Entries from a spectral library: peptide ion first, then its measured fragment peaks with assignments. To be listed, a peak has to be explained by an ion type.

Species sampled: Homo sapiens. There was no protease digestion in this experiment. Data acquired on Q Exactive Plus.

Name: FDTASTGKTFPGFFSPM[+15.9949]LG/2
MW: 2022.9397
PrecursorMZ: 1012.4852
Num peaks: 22
245.097 46 b2-H2O+
263.105 12 b2+
336.156 14 y3+
358.175 15 internal-PM[+15.9949]L
369.216 19 y4-CH4SO+
433.215 100 y4+
520.243 28 y5+
536.247 9 internal-PGFFS
909.420 18 b9+
968.447 46 y9+
1038.495 18 b10-H2O+
1056.491 56 b10+
1153.574 9 b11+
1210.611 9 b12+
1357.651 16 b13+
1401.692 10 y13+
1486.692 9 b14-H2O+
1502.735 9 y14+
1504.691 23 b14+
1573.695 11 b15-H2O+
1589.774 10 y15+
1591.746 25 b15+
Certainty: 99%

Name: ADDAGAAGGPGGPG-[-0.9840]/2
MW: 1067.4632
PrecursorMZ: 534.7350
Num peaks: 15
286.139 100 y4+
302.100 31 b3+
373.137 48 b4+
383.213 34 y5+
440.212 97 y6+
483.186 31 b6-H2O+
501.185 38 b6+
568.271 34 y8+
629.242 28 b8+
639.311 32 y9+
668.263 29 b9-H2O+
686.275 28 b9+
696.343 34 y10+
767.370 38 y11+
783.324 31 b10+
Certainty: 90%

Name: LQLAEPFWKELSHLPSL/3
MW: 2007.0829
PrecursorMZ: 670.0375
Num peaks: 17
185.093 12 internal-PS
219.135 10 y2+
225.124 28 b2-NH3+
242.149 100 b2+
316.190 83 y3+
355.243 9 b3+
426.260 11 b4+
653.364 12 y6+
727.396 23 y12++
827.424 14 y14++
883.980 23 y15++
1023.595 12 y9+
1338.716 9 b11-NH3+
1561.826 23 b13-H2O+
1653.869 37 y14+
1766.927 56 y15+
1877.983 25 y16-NH3+
Certainty: 99%

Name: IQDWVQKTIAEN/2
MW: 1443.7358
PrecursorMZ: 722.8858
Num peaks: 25
133.061 24 y1+
201.088 38 internal-AE
242.151 63 b2+
244.094 71 y2-H2O+
262.104 35 y2+
333.136 43 y3+
357.172 43 b3+
401.177 23 internal-DWV
529.236 29 internal-QDWV
642.341 56 b5+
657.353 30 y6-H2O+
675.383 27 y6+
786.387 31 y7-NH3+
803.425 98 y7+
902.499 62 y8+
999.521 36 b8+
1071.533 32 y9-NH3+
1088.583 39 y9+
1094.601 57 b9-H2O+
1112.589 39 b9+
1183.667 92 b10+
1186.555 23 y10-NH3+
1203.593 65 y10+
1312.702 29 b11+
1444.729 100 precursor+
Certainty: 99%